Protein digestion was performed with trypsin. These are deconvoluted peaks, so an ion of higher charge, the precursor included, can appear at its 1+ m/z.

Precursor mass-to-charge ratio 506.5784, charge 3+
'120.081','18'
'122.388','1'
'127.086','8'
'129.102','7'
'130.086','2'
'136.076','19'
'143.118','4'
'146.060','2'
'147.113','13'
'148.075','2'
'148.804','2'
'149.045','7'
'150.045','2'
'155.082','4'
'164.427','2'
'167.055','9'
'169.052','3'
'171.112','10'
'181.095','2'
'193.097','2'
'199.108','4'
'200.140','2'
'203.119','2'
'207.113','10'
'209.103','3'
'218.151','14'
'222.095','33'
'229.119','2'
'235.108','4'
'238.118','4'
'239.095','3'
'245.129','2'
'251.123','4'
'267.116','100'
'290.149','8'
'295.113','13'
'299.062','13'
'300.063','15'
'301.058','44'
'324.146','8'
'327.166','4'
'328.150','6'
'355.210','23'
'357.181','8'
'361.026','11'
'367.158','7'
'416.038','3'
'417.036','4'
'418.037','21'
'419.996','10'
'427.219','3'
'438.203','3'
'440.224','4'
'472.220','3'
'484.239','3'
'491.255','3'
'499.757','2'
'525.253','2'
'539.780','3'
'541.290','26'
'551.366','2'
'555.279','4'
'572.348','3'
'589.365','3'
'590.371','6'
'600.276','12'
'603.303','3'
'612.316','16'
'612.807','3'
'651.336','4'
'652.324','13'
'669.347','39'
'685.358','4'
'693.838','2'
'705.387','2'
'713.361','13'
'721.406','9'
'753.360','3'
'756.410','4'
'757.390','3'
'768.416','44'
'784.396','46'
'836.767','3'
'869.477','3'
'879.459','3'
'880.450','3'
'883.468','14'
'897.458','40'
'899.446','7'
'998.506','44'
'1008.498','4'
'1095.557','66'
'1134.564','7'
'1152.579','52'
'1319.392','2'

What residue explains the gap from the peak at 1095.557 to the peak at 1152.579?
Observed difference: 57.022. Matching residue: glycine (G). Residue mass: 57.021.

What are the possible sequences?
MYAGPTEVQWHAK
ID confidence: firm, 99%
Other contenders: none found

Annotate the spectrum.
147.113,y1+
218.151,y2+
355.210,y3+
541.290,y4+
669.347,y5+
768.416,y6+
897.458,y7+
998.506,y8+
499.757,y8++
1095.557,y9+
1152.579,y10+
612.316,y11++
693.838,y12++
295.113,b2+
129.102,y1-H2O+
130.086,y1-NH3+
200.140,y2-H2O+
652.324,y5-NH3+
879.459,y7-H2O+
440.224,y7-H2O++
1134.564,y10-H2O+
603.303,y11-H2O++
267.116,a2+
127.086,internal GP-CO
155.082,internal GP
171.112,internal PT-CO
181.095,internal PT-H2O
199.108,internal PT
207.113,internal YA-CO
209.103,internal HA
229.119,internal EV
235.108,internal YA
324.146,internal WH
327.166,internal AGPT
328.150,internal PTE
427.219,internal PTEV
555.279,internal PTEVQ
136.076,imm Y

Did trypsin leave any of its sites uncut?
No missed sites.

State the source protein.
Bifunctional 3'-phosphoadenosine 5'-phosphosulfate synthase isoform X1 (LOC118282358, A0A9R0DL78, Spodoptera frugiperda), residues 508 to 520 (other genes whose proteins hold it: 2).

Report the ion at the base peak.
It is a2+ at m/z 267.116: the first 2 residues (MY), charge 1+, minus CO.

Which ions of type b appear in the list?
b2.